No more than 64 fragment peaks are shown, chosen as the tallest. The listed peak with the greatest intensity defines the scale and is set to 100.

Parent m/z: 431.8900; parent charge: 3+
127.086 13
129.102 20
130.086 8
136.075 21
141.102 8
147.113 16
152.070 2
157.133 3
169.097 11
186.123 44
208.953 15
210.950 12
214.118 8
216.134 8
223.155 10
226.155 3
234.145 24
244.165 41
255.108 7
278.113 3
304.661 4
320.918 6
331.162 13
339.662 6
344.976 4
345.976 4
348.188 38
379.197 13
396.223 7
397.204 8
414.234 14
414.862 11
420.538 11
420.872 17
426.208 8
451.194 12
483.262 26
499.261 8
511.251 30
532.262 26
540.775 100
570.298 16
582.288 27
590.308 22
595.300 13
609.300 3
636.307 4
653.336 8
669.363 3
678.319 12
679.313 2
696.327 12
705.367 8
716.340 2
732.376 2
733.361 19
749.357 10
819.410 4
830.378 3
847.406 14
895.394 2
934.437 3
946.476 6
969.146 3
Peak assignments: 129.102 y1-H2O, 130.086 y1-NH3, 136.075 Imm-Y, 147.113 y1, 186.123 a2, 214.118 b2, 216.134 y2-H2O, 234.145 y2, 278.113 int. YN, 331.162 y3-NH3, 339.662 y6-H2O^2+, 348.188 y3, 483.262 y8^2+, 499.261 int. DRLN, 511.251 y4, 532.262 y9-NH3^2+, 540.775 y9^2+, 582.288 y5, 590.308 y10^2+, 678.319 y6-H2O, 696.327 y6, 946.476 b8
Putative peptide: NVDRLNAYNSK
Certainty: 0.99
PTMs: none
Formula: C54H88N18O19
Calculated monoisotopic mass: 1292.6473 Da
Precursor error: +0.7 ppm
Intensity explained: 57%
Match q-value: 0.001
Species: Spironucleus salmonicida
Neutral mass: 1292.648 Da

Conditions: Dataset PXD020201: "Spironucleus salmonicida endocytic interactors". The specimen is from Spironucleus salmonicida. Experimental condition: extract: native anti-HA co-immunoprecipitation eluate. The protease used was trypsin. These spectra were measured on Orbitrap Fusion Lumos.